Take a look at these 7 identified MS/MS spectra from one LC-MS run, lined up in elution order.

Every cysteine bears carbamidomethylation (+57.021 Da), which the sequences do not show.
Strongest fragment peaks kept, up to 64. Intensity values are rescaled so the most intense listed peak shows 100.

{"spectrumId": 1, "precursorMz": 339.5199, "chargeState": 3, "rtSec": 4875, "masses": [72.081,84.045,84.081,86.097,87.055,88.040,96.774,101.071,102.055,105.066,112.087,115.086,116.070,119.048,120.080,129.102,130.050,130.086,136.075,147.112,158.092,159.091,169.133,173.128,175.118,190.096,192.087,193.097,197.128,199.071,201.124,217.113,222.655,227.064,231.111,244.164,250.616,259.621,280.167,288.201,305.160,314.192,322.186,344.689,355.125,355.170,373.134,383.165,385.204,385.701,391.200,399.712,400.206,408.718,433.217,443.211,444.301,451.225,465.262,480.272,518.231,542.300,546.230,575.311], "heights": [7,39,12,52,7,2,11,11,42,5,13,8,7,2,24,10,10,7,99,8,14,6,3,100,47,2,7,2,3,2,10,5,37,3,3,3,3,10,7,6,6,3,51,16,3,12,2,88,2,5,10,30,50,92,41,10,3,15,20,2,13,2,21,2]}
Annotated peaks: y1 175.118; y3 444.301; y3^2+ 222.655; y4^2+ 280.167; y5^2+ 344.689; y6^2+ 408.718; y7^2+ 465.262; b2 201.124; y1-NH3 158.092; y2-NH3 314.192; y4-NH3 542.300; y6-H2O^2+ 399.712; y6-NH3^2+ 400.206; a2 173.128; int QED-H2O 355.125; int QED 373.134; imm E-H2O 84.045; imm L/I 86.097; imm D 88.040; imm Q 101.071; imm E 102.055; imm R-NH3 112.087
Match: SLQEDLRR [near certain, 99%]
Modified residues: none
Calculated monoisotopic mass: 1015.5411 Da
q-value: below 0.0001

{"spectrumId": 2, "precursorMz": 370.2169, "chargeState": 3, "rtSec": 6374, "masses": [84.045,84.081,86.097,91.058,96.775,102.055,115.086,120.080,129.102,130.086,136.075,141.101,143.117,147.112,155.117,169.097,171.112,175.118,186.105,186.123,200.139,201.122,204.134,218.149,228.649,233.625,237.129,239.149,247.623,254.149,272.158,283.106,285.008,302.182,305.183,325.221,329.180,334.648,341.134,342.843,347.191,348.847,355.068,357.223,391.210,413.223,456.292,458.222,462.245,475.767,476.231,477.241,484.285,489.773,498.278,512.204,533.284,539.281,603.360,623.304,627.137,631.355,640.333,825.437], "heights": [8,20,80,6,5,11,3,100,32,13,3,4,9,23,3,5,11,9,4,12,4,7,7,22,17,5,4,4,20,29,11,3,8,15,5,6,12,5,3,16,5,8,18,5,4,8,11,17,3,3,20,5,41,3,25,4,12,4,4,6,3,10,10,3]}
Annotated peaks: y1 147.112; y2 204.134; y3 305.183; y5 539.281; y6 640.333; y9^2+ 498.278; y1-H2O 129.102; y1-NH3 130.086; y2-H2O 186.123; y6-NH3 623.304; a2 200.139; imm K-NH3 84.081; imm L/I 86.097; imm F 120.080
Match: LNLKTSFTGK [near certain, 99%]
Modified residues: none
Calculated monoisotopic mass: 1107.6288 Da
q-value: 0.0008
Likely also present: VRDLFEEAK, 3+, precursor 369.53. Ions: y2 218.149; y3 347.191; y4 476.231; b4 484.285; b5 631.355

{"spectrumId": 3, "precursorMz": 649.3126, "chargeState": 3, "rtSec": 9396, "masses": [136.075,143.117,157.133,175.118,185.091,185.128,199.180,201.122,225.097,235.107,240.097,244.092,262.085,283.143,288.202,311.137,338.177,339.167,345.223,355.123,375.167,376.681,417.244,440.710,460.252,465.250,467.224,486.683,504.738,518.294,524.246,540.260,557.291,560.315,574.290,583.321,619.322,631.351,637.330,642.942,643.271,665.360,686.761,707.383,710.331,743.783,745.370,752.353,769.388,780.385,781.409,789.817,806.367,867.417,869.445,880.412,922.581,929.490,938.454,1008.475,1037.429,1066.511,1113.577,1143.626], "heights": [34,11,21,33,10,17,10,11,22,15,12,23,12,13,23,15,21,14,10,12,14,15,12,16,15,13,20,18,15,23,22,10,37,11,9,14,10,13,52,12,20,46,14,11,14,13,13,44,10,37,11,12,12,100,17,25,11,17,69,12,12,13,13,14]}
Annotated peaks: y1 175.118; y2 288.202; y3 417.244; y4 518.294; y5 665.360; y6 780.385; y7 867.417; y8 938.454; y9 1066.511; b2 225.097; b3 338.177; b4 467.224; b5 524.246; b6 637.330; b7 752.353; b7^2+ 376.681; b8 880.412; b8^2+ 440.710; b9 1008.475; b9^2+ 504.738; b10^2+ 540.260; b6-H2O 619.322; int DQ 244.092
Match: SHLEGLDQQASDFTELR [near certain, 99%]
Modified residues: none
Calculated monoisotopic mass: 1944.9177 Da
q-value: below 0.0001

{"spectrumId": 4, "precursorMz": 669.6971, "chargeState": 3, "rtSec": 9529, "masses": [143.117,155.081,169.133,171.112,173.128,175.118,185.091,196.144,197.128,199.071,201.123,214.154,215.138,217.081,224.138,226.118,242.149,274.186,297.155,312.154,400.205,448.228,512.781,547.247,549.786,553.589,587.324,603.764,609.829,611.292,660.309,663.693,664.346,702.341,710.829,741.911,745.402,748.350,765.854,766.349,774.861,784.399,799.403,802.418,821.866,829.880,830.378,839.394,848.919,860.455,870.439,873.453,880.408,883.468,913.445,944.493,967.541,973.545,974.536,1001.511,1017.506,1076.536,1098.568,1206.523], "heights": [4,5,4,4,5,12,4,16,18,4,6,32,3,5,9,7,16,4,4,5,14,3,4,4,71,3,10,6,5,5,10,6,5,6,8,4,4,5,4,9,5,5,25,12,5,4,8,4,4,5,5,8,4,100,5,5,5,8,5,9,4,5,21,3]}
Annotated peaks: y1 175.118; y5 587.324; y7 799.403; y7^2+ 400.205; y8 870.439; y9 1017.506; y13^2+ 741.911; y16^2+ 883.468; b2 242.149; b2-H2O 224.138; b8-NH3 860.455; b9-NH3 973.545; a2 214.154; precursor-H2O^3+ 663.693; int LG-CO 143.117; int PV-CO 169.133; int LG 171.112; int PV 197.128
Match: QLPADRPVLFAPDQNLGR [very likely, 90%]
Modified residues: none
Calculated monoisotopic mass: 2006.0698 Da
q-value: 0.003
Likely also present: ESIQQTLNSGEAHYWSR, 3+, precursor 669.32. Ions: b2 217.081; y3 448.228; y4 611.292; y5 748.350; y10 1206.523

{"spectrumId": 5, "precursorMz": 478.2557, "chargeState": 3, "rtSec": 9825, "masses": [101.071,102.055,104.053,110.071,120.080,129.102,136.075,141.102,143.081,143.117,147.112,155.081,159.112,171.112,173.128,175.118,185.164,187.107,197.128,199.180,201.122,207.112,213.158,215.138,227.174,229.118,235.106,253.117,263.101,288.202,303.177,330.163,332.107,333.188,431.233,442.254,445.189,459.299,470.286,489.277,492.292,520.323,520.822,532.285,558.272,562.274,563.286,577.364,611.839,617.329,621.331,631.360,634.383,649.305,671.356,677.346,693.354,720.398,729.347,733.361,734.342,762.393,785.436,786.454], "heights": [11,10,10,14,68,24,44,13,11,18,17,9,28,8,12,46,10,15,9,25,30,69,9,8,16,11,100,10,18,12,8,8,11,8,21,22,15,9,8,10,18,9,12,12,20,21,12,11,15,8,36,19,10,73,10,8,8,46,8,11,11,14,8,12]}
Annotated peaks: y1 175.118; y2 303.177; y3 431.233; y4 562.274; y5 649.305; y6 762.393; b2 227.174; b5 558.272; b6 671.356; a2 199.180; int SEL 330.163; int DSE 332.107; int LDSE 445.189; imm Q 101.071; imm E 102.055; imm M 104.053
Match: ILDSELLSMQQR [very likely, 90%]
Modified residues: none
Calculated monoisotopic mass: 1431.7392 Da
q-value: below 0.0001

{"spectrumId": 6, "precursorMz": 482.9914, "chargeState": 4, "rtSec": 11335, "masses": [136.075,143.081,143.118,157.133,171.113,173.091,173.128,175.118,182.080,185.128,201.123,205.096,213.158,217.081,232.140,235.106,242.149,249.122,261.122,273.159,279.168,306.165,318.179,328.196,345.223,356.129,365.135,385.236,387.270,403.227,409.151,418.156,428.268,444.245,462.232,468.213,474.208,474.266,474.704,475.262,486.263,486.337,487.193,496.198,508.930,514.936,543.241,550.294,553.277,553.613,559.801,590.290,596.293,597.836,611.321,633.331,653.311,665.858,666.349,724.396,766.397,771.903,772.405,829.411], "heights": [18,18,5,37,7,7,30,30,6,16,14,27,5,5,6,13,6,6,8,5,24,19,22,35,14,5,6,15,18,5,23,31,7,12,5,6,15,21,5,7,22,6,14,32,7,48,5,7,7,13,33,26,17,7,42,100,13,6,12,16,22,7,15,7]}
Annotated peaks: y1 175.118; y2 232.140; y3 345.223; y4 474.266; y5 611.321; y5^2+ 306.165; y11^2+ 665.858; y11^3+ 444.245; y13^2+ 771.903; y13^3+ 514.936; y14^2+ 829.411; y14^3+ 553.277; y15^3+ 596.293; b2 143.081; y3-NH3 328.196; y14^3+ isotope 553.613
Match: AAEDPDHLDQLIHELGR [near certain, 99%]
Modified residues: none
Calculated monoisotopic mass: 1927.9388 Da
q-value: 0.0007

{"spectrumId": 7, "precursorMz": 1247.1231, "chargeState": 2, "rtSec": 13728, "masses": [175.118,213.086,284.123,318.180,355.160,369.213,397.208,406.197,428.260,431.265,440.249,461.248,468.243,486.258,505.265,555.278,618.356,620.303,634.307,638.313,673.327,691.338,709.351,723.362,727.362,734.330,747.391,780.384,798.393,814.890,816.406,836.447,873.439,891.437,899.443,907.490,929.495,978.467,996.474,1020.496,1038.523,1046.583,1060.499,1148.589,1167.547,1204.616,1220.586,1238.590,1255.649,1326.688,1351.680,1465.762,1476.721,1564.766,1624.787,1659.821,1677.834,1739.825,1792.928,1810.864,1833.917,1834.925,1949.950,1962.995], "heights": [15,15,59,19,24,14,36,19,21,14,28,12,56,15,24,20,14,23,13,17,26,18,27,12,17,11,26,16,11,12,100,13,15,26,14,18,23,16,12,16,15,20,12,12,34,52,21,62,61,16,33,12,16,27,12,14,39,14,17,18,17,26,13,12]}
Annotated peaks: y9 816.406; y10 929.495; y14 1255.649; y15 1326.688; b3 406.197; b4 505.265; b5 618.356; b6 747.391; b8 891.437; b9 1038.523; b10 1167.547; b11 1238.590; b15 1564.766; b16 1677.834; y9-H2O 798.393; b8-H2O 873.439; b9-H2O 1020.496; b11-H2O 1220.586; b16-H2O 1659.821; int PDA 284.123; int AIPD 397.208; int PSAAI 440.249; int PDALA 468.243; int PDALAS 555.278
Match: LEYVLEGSFEAPSAAIPDALASTAA [very likely, 90%]
Modified residues: none
Calculated monoisotopic mass: 2492.2323 Da
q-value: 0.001

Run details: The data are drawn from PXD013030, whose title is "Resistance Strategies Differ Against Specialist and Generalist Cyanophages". Recorded for this sample: organism: Synechococcus; treatment: cyanophage infection. Proteolysis: trypsin. Peptides were fragmented with HCD and the spectra were recorded on Q Exactive.